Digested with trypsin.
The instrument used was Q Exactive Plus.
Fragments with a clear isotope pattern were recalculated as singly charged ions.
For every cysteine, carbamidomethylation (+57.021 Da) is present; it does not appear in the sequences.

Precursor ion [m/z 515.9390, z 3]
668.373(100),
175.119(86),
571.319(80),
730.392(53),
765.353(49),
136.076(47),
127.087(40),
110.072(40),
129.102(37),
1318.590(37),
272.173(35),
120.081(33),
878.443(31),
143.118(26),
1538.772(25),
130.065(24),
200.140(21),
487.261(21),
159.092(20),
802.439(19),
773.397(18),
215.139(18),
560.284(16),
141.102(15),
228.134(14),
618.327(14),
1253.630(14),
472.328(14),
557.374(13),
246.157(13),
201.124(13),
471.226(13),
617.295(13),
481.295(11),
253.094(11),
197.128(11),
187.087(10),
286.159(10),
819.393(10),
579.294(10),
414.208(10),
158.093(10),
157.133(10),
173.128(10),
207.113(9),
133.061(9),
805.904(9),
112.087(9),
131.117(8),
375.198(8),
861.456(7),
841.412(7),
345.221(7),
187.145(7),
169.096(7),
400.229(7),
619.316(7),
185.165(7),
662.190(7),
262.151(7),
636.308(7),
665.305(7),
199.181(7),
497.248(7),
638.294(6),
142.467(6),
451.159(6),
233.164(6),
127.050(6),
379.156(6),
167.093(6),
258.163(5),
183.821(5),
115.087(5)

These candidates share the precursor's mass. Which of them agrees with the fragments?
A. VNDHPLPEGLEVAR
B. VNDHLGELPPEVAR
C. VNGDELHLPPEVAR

Which one? B, VNDHLGELPPEVAR.

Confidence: firm, 99%
Fragment annotation: 175.119 = y1; 246.157 = y2; 345.221 = y3; 571.319 = y5; 286.159 = y5^2; 668.373 = y6; 579.294 = b5; 636.308 = b6; 765.353 = b7; 878.443 = b8; 158.093 = y1-17; 110.072 = immonium H; 112.087 = immonium R-17